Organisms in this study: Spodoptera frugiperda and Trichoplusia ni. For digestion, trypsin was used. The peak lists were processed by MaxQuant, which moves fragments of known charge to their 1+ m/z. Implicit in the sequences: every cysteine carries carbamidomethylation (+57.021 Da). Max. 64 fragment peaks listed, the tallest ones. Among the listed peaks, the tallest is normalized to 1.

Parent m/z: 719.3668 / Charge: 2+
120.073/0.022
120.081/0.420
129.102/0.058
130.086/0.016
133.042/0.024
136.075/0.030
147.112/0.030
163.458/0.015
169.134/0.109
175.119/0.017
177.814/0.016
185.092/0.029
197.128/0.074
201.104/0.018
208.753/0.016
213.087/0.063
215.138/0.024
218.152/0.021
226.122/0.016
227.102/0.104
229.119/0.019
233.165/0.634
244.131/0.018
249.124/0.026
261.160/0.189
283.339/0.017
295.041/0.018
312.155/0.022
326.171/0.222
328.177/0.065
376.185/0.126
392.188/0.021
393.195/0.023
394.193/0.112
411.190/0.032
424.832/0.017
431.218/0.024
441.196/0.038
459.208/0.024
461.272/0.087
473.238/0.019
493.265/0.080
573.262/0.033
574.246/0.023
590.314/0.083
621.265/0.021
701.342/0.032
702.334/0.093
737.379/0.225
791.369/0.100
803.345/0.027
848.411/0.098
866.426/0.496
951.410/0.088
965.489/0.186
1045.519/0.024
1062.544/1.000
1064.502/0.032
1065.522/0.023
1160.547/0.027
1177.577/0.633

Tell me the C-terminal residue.
Lysine, K.

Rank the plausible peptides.
#1 FIDPVEFENSLK | very strong

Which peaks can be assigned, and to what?
147.112,y1
461.272,y4
590.314,y5
737.379,y6
866.426,y7
965.489,y8
1062.544,y9
1177.577,y10
261.160,b2
376.185,b3
473.238,b4
701.342,b6
848.411,b7
129.102,y1-H2O
130.086,y1-NH3
1045.519,y9-NH3
233.165,a2
169.134,internal PV-CO
185.092,internal DP-CO
197.128,internal PV
213.087,internal DP
229.119,internal ID
312.155,internal DPV
326.171,internal IDP
441.196,internal DPVE
120.081,imm(F)

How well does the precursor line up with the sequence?
Using the theoretical m/z of 719.3666, one obtains an error of +0.2 ppm.

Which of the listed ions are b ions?
b2, b3, b4, b6 and b7.

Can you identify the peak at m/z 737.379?
The signal at m/z 737.379 corresponds to y6, namely the last 6 residues (FENSLK), charge 1+.

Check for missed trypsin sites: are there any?
Missed cleavages: none.